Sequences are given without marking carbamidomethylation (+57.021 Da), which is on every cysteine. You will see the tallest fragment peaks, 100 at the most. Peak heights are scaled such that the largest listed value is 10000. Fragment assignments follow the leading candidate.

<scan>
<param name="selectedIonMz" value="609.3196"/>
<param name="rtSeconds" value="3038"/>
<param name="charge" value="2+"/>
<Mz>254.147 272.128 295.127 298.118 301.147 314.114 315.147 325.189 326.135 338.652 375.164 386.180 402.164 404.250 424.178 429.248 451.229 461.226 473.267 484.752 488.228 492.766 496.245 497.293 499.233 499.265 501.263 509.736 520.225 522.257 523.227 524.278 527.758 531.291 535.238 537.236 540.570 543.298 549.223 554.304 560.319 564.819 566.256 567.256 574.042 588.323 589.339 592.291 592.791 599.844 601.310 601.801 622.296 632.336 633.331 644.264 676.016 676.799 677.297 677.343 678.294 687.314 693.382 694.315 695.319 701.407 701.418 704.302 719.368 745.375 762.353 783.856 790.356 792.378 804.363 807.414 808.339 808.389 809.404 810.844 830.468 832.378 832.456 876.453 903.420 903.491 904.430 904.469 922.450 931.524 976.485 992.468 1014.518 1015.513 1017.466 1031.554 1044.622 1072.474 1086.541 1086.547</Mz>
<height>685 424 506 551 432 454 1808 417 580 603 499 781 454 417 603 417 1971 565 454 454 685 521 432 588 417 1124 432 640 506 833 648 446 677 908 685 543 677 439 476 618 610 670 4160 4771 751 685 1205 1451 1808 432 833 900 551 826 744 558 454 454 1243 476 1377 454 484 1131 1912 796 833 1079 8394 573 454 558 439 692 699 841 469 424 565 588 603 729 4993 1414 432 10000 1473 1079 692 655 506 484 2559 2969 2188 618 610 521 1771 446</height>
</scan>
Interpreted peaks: 298.118 (b2-NH3) | 315.147 (b2) | 386.180 (b3) | 499.265 (b4) | 632.336 (y5) | 719.368 (y6) | 832.456 (y7) | 903.491 (y8) | 1014.518 (y9-NH3) | 1015.513 (y9-NH3 isotope) | 1031.554 (y9)
Rank 1: WQAISIENTR (near certain)
Modified residues: none
Elemental formula: C53H84N16O17
Calculated monoisotopic mass: 1216.6200 Da
Error: +3.8 ppm
Protein: DUF6298 domain-containing protein (Fjoh_4090, A5FCG5)
Stretches of unproven order: I6-R10

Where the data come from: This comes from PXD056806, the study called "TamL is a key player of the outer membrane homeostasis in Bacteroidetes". Biological source: Flavobacterium johnsoniae. The sample: medium: CYE medium. Protease: trypsin. Instrument = timsTOF Pro.